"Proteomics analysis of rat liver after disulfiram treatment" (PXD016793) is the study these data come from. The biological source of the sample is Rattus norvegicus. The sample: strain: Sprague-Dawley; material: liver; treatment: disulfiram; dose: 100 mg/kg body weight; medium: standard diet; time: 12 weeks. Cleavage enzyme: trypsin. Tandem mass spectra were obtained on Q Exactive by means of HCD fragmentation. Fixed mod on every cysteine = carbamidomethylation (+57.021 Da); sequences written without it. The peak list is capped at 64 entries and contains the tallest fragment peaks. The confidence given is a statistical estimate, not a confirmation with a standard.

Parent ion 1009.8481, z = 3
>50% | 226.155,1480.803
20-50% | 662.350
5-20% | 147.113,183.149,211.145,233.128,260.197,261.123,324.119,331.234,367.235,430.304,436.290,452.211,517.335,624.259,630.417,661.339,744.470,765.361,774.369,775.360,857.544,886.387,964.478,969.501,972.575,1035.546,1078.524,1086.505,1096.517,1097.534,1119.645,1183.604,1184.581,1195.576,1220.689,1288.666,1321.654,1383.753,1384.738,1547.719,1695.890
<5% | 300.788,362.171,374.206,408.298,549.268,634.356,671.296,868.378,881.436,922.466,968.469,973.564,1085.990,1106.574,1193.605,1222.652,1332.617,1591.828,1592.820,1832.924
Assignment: (pyro)-QDPKPLPYLCHSQPYTFDINLSVALK
Reliability: 0.99
Other candidates: none close
PTMs: cyclisation to pyroglutamate on the N-terminus; Monoisotopic mass: 3026.5212 Da; Matched intensity: 75%; From protein: Fumarylacetoacetase (Fah, P25093); Species: Rattus norvegicus; Order not fixed by the main ion series: Q1-P3, P7-Y8, S12-Q13
Annotation:
226.155  internal PK
1480.803  y13+
662.350  b6+
331.234  y3+
1220.689  y11+
1119.645  y10+
857.544  y8+
260.197  y2+
1288.666  y22++
517.335  y5+
972.575  y9+
1183.604  y20++
1547.719  b13+
147.113  y1+
744.470  y7+
1695.890  y15+
233.128  internal PY-CO
211.145  internal PL
183.149  internal PL-CO
1195.576  b10+
436.290  internal PKPL
1383.753  y12+
261.123  internal PY
430.304  y4+
774.369  b13++
452.211  b4+
324.119  b3+
630.417  y6+
1035.546  b9+
765.361  b13-H2O++
922.466  b8+
1592.820  y14-NH3+ isotope
671.296  internal PYLCH
634.356  a6+
1085.990  b18++
549.268  b5+
362.171  internal PYT
374.206  internal LPY
1591.828  y14-NH3+